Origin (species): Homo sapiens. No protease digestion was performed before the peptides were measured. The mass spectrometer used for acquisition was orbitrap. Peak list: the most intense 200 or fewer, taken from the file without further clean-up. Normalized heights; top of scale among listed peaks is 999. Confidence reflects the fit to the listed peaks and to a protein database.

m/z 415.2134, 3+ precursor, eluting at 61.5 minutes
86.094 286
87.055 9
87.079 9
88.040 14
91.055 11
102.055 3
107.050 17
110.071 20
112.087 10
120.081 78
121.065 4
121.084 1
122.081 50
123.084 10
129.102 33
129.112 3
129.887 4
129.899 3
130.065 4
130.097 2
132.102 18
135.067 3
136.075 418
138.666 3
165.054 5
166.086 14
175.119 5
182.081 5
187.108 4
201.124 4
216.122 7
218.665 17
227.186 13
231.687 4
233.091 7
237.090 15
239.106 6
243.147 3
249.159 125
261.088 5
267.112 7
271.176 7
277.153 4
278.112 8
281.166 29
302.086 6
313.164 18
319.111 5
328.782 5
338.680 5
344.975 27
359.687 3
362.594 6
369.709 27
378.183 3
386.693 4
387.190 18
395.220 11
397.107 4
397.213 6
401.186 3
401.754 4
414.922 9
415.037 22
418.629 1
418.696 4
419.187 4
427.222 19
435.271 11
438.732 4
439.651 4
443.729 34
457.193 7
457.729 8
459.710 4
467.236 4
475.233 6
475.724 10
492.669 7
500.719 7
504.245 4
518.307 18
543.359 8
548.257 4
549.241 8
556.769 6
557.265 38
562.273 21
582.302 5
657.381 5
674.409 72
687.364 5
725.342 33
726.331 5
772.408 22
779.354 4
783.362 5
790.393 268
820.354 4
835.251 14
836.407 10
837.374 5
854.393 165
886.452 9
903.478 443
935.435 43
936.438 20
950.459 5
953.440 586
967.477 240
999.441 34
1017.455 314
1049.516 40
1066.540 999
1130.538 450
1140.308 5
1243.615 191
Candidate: LYNDRM[Oxidation]FRI
Confidence: high
Error: +0.4 ppm
Intensity explained: 53%
Backbone bonds with an ion: 7 of 8
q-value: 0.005
Protein match: Cytochrome b-c1 complex subunit 7 (UQCRB, P14927)
Protein positions: 55-63
Observed mass: 1242.618 Da
Residues the ladder does not order: F7-R8
Explained peaks:
1066.540	y8-CH4SO
1130.538	y8
903.478	y7-CH4SO
136.075	imm Y
967.477	y7
249.159	a2
120.081	imm F
674.409	y5-CH4SO
557.265	y8-NH3++
369.709	y5++
427.222	y6++
132.102	y1
518.307	y4-CH4SO
88.040	imm D
395.220	y6-CH4SO++
435.271	y3
112.087	imm R-NH3
836.407	y6-NH3
87.055	imm N
549.241	int. YNDR
271.176	y2-NH3
475.233	y7-H2O++
556.769	b8++
950.459	y7-NH3
582.302	y4
548.257	b8-NH3++
277.153	b2
129.112	imm R
121.084	imm F M+1